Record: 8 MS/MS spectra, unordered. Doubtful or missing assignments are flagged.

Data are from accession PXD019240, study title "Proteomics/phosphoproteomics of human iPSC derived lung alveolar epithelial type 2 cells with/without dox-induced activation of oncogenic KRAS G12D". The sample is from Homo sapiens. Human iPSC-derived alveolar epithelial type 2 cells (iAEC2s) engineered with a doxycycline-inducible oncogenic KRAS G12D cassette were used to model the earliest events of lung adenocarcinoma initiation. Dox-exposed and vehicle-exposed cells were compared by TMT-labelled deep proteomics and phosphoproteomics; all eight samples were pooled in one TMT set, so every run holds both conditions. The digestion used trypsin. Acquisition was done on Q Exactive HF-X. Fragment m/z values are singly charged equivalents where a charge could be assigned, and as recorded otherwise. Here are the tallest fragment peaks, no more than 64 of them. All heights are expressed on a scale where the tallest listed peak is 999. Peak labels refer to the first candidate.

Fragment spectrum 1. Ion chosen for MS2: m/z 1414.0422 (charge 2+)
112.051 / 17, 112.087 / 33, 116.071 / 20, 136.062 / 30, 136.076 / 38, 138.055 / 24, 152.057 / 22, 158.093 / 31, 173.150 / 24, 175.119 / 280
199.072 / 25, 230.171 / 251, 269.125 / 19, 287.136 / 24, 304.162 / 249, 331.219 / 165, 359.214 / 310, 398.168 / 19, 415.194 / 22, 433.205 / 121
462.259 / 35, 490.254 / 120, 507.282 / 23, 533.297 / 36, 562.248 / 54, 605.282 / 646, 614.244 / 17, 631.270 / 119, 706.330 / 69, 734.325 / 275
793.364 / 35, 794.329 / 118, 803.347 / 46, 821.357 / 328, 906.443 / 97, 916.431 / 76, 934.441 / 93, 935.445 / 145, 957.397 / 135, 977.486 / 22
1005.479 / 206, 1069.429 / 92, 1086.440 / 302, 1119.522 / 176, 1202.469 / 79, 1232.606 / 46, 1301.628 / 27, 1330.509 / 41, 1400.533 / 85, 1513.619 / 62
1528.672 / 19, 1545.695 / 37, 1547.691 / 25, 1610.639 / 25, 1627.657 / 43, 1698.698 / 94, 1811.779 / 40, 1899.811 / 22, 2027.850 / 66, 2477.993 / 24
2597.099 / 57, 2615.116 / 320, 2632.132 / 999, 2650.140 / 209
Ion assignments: R-17 immonium at 112.087; Y immonium at 136.076; y_1-17 at 158.093; y_1 at 175.119; tag ion at 230.171; y_2-17 at 287.136; y_2 at 304.162; a_1 at 331.219; b_1 at 359.214; y_3-18 at 415.194; y_3 at 433.205; a_2 at 462.259; b_2 at 490.254; y_4 at 562.248; b_3 at 605.282; y_5-98 at 631.270; a_4 at 706.330; b_4 at 734.325; a_5 at 793.364; y_6-98 at 794.329; b_5-18 at 803.347; b_5 at 821.357; a_6 at 906.443; b_6-18 at 916.431; b_6 at 934.441; y_7-98 at 957.397; a_7 at 977.486; b_7 at 1005.479; y_8-98 at 1086.440; b_8 at 1119.522; b_9 at 1232.606; b_10-98 at 1301.628; y_10-98 at 1330.509; b_12-98 at 1545.695
Top hit: (tmt)-EMDESLANLS(ph)EDEYYS(ph)EEER
Probability: 99%
Share of listed intensity explained: 63% | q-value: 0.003

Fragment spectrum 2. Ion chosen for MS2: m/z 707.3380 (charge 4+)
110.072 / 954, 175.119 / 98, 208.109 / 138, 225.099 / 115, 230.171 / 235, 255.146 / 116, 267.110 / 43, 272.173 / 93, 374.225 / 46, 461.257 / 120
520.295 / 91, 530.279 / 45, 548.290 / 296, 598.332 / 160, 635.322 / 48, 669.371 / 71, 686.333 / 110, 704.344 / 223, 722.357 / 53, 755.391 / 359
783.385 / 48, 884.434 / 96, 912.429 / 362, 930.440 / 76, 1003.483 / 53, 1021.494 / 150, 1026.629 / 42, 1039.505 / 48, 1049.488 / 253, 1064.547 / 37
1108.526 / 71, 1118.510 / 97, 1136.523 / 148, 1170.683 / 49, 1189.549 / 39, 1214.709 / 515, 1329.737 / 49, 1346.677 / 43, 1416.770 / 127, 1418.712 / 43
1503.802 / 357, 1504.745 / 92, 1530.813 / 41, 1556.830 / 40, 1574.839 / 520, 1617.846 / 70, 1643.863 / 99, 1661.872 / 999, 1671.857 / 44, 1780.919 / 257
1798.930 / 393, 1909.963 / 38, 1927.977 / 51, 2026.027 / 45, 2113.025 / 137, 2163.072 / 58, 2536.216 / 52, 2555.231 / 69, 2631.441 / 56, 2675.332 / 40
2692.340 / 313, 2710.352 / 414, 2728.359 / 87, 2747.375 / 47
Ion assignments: H immonium at 110.072; y_1 at 175.119; internal-HS at 225.099; tag ion at 230.171; y_2-17 at 255.146; internal-EH at 267.110; y_2 at 272.173; b_2 at 374.225; b_3 at 461.257; a_4 at 520.295; b_4-18 at 530.279; b_4 at 548.290; y_5 at 598.332; b_5 at 635.322; y_6 at 669.371; b_6-98 at 704.344; b_8-98 at 930.440; y_7 at 1026.629; y_9 at 1214.709; y_10 at 1329.737; y_11 at 1416.770; y_12 at 1503.802; y_13-18 at 1556.830; y_13 at 1574.839; y_14-18 at 1643.863; y_14 at 1661.872; y_15-18 at 1780.919; y_15 at 1798.930; y_16-18 at 1909.963; y_16 at 1927.977
Top hit: (tmt)-GSSSSS(ph)PEHSASSDSTK(tmt)APQTPR
Probability: 90%
Next best: (tmt)-GSSSSSPEHS(ph)ASSDSTK(tmt)APQTPR [5%]
These differ only in where the modification sits.
Share of listed intensity explained: 63% | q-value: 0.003

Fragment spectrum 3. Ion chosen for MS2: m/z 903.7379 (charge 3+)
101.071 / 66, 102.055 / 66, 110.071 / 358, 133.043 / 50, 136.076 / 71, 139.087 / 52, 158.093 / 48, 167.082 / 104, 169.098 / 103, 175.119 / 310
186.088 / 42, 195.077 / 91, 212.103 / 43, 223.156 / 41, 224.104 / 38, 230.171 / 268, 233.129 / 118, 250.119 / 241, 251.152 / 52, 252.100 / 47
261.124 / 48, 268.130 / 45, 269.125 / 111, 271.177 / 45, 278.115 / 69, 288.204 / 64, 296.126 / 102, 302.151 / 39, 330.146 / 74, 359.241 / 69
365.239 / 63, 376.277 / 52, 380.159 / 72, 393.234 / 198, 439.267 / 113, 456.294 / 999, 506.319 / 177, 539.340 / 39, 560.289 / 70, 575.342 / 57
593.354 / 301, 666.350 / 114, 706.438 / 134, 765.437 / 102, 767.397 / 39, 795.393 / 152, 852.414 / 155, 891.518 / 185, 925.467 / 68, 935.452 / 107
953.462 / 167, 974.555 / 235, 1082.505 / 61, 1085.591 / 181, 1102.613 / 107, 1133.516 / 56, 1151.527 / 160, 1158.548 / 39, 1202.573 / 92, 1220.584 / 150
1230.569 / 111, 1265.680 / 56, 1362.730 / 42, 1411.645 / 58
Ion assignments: Q immonium at 101.071; E immonium at 102.055; H immonium at 110.071; C(cam) immonium at 133.043; Y immonium at 136.076; y_1-17 at 158.093; internal-PA at 169.098; y_1 at 175.119; internal-GQ at 186.088; internal-LH-28 at 223.156; tag ion at 230.171; internal-PY-28 at 233.129; internal-LH at 251.152; internal-PY at 261.124; y_2-17 at 271.177; y_2 at 288.204; y_3 at 359.241; a_1 at 365.239; b_1 at 393.234; y_4-17 at 439.267; y_4 at 456.294; b_2 at 506.319; y_5 at 593.354; b_3 at 666.350; y_6 at 706.438; a_4 at 767.397; b_4 at 795.393; b_5 at 852.414; y_8 at 891.518; a_6 at 925.467; b_6-18 at 935.452; b_6 at 953.462; y_9-98 at 974.555; b_7 at 1082.505; y_10-98 at 1102.613; b_8-98 at 1151.527; y_11-98 at 1265.680; y_12-98 at 1362.730; b_10-98 at 1411.645
Top hit: (tmt)-YLC(cam)EGTES(ph)PYQT(ph)GQLHPAIR
Probability: 99%
Share of listed intensity explained: 73%

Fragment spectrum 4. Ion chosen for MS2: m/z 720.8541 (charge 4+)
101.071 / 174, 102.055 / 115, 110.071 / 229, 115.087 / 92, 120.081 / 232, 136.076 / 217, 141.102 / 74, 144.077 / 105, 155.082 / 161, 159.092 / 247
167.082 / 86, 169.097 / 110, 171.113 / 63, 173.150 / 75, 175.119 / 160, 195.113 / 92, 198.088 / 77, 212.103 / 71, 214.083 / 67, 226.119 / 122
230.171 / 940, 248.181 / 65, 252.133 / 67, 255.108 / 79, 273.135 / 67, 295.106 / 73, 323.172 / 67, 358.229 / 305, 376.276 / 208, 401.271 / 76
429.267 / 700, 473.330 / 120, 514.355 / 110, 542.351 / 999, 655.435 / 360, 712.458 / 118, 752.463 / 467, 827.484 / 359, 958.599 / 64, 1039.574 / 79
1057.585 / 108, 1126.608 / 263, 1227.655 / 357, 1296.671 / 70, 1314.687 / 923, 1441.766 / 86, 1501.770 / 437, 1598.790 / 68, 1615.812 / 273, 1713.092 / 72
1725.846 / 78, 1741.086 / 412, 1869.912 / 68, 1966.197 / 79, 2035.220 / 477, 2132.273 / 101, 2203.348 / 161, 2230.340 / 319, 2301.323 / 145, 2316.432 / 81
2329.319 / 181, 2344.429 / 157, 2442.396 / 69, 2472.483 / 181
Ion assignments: Q immonium at 101.071; Y immonium at 136.076; W immonium at 159.092; internal-LG at 171.113; y_1 at 175.119; tag ion at 230.171; b_1 at 358.229; a_2 at 401.271; b_2 at 429.267; a_3 at 514.355; b_3 at 542.351; b_4 at 655.435; b_5 at 712.458; y_4 at 752.463; b_6 at 827.484; y_8 at 1126.608; y_9 at 1227.655; y_10-18 at 1296.671; y_10 at 1314.687; y_13-17 at 1725.846
Top hit: (tmt)-QALLGDSGS(ph)QNWSTGTTDK(tmt)YGR
Probability: 55%
Next best: (tmt)-QALLGDS(ph)GSQNWSTGTTDK(tmt)YGR [40%]
These differ only in where the modification sits.

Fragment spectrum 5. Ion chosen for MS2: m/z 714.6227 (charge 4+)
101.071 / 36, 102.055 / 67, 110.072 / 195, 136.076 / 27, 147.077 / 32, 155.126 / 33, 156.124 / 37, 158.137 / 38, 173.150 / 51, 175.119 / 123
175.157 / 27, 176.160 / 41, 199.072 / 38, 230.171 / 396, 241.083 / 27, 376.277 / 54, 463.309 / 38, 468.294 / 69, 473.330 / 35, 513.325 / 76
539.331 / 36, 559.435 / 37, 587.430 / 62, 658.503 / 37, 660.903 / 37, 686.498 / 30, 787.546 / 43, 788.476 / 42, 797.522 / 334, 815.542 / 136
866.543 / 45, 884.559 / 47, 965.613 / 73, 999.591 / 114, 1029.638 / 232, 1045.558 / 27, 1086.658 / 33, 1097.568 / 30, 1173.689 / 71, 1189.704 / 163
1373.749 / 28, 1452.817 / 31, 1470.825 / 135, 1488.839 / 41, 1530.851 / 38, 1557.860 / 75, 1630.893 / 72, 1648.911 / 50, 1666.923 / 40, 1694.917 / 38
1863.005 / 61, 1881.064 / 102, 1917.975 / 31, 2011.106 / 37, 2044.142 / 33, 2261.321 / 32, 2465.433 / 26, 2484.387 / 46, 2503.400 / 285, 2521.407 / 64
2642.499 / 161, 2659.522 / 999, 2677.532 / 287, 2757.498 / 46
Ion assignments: E immonium at 102.055; H immonium at 110.072; y_1 at 175.119; tag ion at 230.171; a_1 at 559.435; b_1 at 587.430; a_2 at 658.503; b_2 at 686.498; a_3 at 787.546; y_5 at 797.522; b_3 at 815.542; y_6-98 at 866.543; y_7-98 at 965.613; b_5 at 1029.638; b_6 at 1086.658; b_7 at 1173.689; y_9-98 at 1189.704; b_10-98 at 1470.825; b_11-98 at 1557.860; b_12-98 at 1694.917
Top hit: (tmt)-K(tmt)VEVDGSLS(ph)DSHVS(ph)PPAK(tmt)R
Probability: 85%
Next best: (tmt)-K(tmt)VEVDGSLSDS(ph)HVS(ph)PPAK(tmt)R [10%]; (tmt)-K(tmt)VEVDGS(ph)LSDSHVS(ph)PPAK(tmt)R [5%]
These differ only in where the modification sits.
Share of listed intensity explained: 40%

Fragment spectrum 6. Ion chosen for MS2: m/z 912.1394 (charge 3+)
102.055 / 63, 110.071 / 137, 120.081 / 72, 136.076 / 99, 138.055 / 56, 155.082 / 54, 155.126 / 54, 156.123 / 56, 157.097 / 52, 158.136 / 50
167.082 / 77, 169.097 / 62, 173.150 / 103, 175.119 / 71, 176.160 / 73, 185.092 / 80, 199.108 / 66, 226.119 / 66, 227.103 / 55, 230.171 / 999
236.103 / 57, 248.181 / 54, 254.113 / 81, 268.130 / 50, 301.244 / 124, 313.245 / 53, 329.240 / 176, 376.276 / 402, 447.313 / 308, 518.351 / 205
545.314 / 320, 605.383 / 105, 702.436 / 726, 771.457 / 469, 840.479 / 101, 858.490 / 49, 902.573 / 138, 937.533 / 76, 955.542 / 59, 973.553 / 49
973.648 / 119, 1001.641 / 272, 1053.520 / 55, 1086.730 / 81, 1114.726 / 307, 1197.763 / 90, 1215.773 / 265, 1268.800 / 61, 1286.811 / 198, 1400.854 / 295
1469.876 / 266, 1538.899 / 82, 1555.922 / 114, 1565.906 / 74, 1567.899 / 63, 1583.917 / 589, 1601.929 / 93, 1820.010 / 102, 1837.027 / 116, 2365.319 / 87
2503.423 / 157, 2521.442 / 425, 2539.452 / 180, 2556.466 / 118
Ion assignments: internal-PS-28 at 157.097; internal-PS-18 at 167.082; internal-PS at 185.092; tag ion at 230.171; a_1 at 301.244; b_1 at 329.240; y_1 at 376.276; y_2 at 447.313; y_3 at 518.351; b_3 at 545.314; y_4 at 605.383; y_5 at 702.436; y_6-98 at 771.457; y_7-98 at 858.490; b_4 at 902.573; y_8-98 at 955.542; a_5 at 973.648; b_5 at 1001.641; y_8 at 1053.520; a_6 at 1086.730; b_6 at 1114.726; b_7-18 at 1197.763; b_7 at 1215.773; b_8-18 at 1268.800; b_8 at 1286.811; b_9 at 1400.854; b_10-98 at 1469.876; b_11-98 at 1583.917
Top hit: (tmt)-VTDK(tmt)VLTANS(ph)NPSS(ph)PSAAK(tmt)
Probability: 95%
Next best: (tmt)-VTDK(tmt)VLTANS(ph)NPS(ph)SPSAAK(tmt) [5%]
These differ only in where the modification sits.
Share of listed intensity explained: 68%

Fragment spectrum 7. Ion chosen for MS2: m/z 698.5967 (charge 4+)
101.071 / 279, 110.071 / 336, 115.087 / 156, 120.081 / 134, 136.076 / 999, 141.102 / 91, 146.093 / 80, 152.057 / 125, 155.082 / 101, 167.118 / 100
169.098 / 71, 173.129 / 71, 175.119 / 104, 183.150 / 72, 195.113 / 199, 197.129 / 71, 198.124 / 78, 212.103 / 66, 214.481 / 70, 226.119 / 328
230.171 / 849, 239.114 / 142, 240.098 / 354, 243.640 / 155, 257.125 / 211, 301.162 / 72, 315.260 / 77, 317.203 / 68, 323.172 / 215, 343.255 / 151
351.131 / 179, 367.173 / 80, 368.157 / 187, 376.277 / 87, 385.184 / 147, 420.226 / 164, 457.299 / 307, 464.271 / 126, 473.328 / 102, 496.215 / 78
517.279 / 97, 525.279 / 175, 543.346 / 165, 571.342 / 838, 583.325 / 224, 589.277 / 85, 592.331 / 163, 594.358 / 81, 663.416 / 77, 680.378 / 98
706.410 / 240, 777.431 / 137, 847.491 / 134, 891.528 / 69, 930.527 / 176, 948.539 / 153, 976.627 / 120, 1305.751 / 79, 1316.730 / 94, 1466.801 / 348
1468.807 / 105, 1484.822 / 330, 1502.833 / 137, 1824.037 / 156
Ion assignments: H immonium at 110.071; Y immonium at 136.076; y_1 at 175.119; tag ion at 230.171; a_1 at 315.260; b_1 at 343.255; b_2 at 457.299; a_3 at 543.346; b_3 at 571.342; y_5-98 at 589.277; internal-PAHK(tmt) at 663.416; b_5 at 847.491; internal-PAHK(tmt)LD at 891.528; b_6-18 at 930.527; b_6 at 948.539
Top hit: (tmt)-INNYLTVPAHK(tmt)LDS(ph)PTM(ox)S(ph)R
Probability: 50%
Next best: (tmt)-INNYLTVPAHK(tmt)LDS(ph)PT(ph)M(ox)SR [40%]
These differ only in where the modification sits.

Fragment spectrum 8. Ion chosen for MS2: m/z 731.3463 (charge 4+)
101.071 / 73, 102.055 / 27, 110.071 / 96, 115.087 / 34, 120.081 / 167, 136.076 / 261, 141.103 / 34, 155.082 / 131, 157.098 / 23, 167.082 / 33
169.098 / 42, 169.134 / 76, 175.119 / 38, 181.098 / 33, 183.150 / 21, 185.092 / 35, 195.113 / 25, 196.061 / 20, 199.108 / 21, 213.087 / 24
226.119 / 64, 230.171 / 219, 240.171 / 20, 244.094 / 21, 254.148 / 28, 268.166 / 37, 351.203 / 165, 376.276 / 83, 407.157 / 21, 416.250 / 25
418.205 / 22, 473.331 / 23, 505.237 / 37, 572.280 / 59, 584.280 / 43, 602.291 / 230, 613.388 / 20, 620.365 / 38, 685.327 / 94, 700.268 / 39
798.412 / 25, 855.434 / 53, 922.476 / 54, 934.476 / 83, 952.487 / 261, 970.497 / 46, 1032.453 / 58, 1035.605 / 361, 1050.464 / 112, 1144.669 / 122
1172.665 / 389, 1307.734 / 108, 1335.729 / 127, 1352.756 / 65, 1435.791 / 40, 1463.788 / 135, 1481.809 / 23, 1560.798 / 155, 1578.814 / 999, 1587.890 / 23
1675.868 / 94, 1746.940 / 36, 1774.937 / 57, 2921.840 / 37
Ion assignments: Q immonium at 101.071; H immonium at 110.071; F immonium at 120.081; Y immonium at 136.076; internal-PG at 155.082; internal-PS-28 at 157.098; internal-PS-18 at 167.082; y_1 at 175.119; internal-PS at 185.092; internal-DP at 213.087; tag ion at 230.171; internal-QD at 244.094; internal-PGI at 268.166; internal-PVPG at 351.203; internal-YQD at 407.157; b_1 at 416.250; y_4-98 at 418.205; y_5-98 at 505.237; y_6-98 at 602.291; internal-FK(tmt)D at 620.365; y_6 at 700.268; b_4 at 1035.605; y_10-98 at 1050.464; a_5 at 1144.669; b_5 at 1172.665; a_6 at 1307.734; b_6 at 1335.729; a_7 at 1435.791; b_7 at 1463.788; b_8-18 at 1560.798; b_8 at 1578.814; b_9 at 1675.868; a_10 at 1746.940; b_10 at 1774.937
Top hit: (tmt)-WFK(tmt)DHYQDPVPGIT(ph)PSS(ph)SSR
Probability: 35%
Next best: (tmt)-WFK(tmt)DHYQDPVPGIT(ph)PSSS(ph)SR [25%]; (tmt)-WFK(tmt)DHYQDPVPGIT(ph)PSSSS(ph)R [25%]; (tmt)-WFK(tmt)DHYQDPVPGIT(ph)PS(ph)SSSR [10%]
These differ only in where the modification sits.